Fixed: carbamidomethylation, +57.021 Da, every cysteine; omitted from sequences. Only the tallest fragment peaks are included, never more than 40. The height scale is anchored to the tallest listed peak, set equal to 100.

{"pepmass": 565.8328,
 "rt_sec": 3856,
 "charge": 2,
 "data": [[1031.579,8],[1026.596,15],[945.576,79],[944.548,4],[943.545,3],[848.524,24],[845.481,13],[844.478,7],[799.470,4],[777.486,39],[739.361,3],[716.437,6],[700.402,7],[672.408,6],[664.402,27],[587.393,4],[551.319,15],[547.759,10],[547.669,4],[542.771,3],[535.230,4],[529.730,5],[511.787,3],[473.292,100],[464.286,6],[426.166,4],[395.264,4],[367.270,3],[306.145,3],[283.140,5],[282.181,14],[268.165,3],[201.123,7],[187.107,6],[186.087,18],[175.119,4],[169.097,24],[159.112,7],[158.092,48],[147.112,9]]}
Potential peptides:
1. NAPALLSAFVK	near certain
PTMs: none
Protein match: Uncharacterized protein (TGME49_280590, A0A125YM71)
Position in protein: 1770-1780
Observed mass: 1129.651 Da
Ions assigned: y1 at 147.112 | y4 at 464.286 | y5 at 551.319 | y6 at 664.402 | y7 at 777.486 | y8 at 848.524 | y9 at 945.576 | y9^2 at 473.292 | b2 at 186.087 | b3 at 283.140 | a2 at 158.092 | int(AP) at 169.097 | int(LS) at 201.123 | int(PAL) at 282.181 | int(SAF) at 306.145 | int(PALL) at 395.264

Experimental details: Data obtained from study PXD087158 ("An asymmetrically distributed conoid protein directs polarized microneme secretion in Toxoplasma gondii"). The sample analysed here came from Toxoplasma gondii ME49. Sample conditions: extract: streptavidin enrichment of biotinylated proteins, in-gel tryptic digest. Protease used: trypsin.